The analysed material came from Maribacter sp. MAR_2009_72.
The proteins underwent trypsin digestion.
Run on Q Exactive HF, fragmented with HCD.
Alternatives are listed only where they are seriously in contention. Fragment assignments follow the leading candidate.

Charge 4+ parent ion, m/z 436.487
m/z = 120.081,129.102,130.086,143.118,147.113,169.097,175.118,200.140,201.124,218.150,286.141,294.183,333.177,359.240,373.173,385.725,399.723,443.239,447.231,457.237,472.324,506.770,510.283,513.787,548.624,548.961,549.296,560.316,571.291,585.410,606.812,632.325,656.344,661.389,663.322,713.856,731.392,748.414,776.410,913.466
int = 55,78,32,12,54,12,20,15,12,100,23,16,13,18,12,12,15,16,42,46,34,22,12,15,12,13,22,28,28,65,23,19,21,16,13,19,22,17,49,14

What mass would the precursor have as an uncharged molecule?
1741.919 Da, the result of (m/z minus 1.00728) times 4.

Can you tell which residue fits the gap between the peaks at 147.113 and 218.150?
Gap: 71.037 | Match: alanine (A) | Residue mass: 71.037

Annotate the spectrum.
  120.081 immonium F
  129.102 y1-H2O
  130.086 y1-NH3
  147.113 y1
  200.140 y2-H2O
  201.124 y2-NH3
  218.150 y2
  286.141 int AVD
  333.177 y3
  506.770 b8++
  510.283 y13+++
  548.624 y14+++
  548.961 y14+++ 13C
  549.296 y14+++ 13C2
  632.325 y6
  656.344 b11++
  731.392 y7

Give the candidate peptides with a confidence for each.
VDFRPFIHVEAVDAK [firm]

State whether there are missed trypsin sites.
No.

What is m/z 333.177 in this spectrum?
At m/z 333.177 the ion is y3, which denotes the last 3 residues (DAK), charge 1+.